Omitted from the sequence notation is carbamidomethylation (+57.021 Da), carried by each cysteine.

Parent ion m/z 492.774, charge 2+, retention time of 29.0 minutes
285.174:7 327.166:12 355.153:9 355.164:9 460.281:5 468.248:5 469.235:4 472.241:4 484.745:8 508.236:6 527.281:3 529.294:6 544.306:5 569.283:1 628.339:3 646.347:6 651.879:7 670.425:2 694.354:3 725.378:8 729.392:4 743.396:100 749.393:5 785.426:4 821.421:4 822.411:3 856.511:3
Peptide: QLPADAIEK
Confidence in the match: 0.90
Taxon: Flavobacterium johnsoniae
Peak identities: 355.164 is int. PADA, 460.281 is y4, 468.248 is int. PADAI, 508.236 is b5-NH3, 628.339 is y6-H2O, 646.347 is y6, 725.378 is y7-H2O, 743.396 is y7

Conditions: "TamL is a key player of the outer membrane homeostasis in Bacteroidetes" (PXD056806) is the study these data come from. Sample origin: Flavobacterium johnsoniae. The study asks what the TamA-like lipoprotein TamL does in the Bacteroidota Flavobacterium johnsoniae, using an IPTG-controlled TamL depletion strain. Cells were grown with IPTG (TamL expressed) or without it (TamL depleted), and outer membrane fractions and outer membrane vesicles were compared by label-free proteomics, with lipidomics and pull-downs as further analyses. The sample: medium: CYE medium. The enzyme used for digestion was trypsin. Tandem mass spectra were obtained on timsTOF Pro.